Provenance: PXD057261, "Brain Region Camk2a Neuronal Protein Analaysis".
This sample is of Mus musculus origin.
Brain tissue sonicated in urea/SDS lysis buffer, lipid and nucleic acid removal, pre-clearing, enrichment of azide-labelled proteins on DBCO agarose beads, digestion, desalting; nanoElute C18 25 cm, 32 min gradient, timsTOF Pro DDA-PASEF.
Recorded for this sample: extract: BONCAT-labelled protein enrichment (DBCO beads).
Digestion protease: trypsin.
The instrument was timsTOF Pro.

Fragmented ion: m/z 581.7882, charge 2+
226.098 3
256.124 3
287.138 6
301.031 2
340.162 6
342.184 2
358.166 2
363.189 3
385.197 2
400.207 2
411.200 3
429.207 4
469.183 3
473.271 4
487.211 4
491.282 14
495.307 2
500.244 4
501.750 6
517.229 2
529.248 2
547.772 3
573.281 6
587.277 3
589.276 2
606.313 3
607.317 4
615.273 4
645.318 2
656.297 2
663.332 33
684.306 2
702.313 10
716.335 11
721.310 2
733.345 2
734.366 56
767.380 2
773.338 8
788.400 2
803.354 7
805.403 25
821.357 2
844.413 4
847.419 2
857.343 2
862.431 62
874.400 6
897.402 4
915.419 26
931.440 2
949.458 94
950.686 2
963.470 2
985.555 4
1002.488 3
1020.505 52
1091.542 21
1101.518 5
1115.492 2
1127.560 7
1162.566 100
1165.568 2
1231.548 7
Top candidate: AAASGAAGDKDTK (0.99)
Mods: none
Molecular formula: C46H79N15O20
Error: -0.6 ppm
Share of listed intensity explained: 80%
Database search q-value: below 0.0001
Protein: Cytoskeleton-associated protein 5 (Ckap5, A2AGT5)
Location: 521-533
Organism: Mus musculus
Observed mass: 1161.562 Da
Identified fragments: 1162.566 precursor | 949.458 y10 | 862.431 y9 | 734.366 y7 | 1020.505 y11 | 663.332 y6 | 915.419 b11 | 805.403 y8 | 1091.542 y12 | 491.282 y4 | 573.281 precursor-17^2 | 340.162 b5-18 | 501.750 y11-18^2 | 897.402 b11-18 | 473.271 y4-18 | 844.413 y9-18 | 429.207 b6 | 500.244 b7 | 1002.488 y11-18 | 363.189 y3 | 606.313 y5 | 411.200 b6-18 | 645.318 y6-18 | 358.166 b5 | 931.440 y10-18 | 589.276 y5-17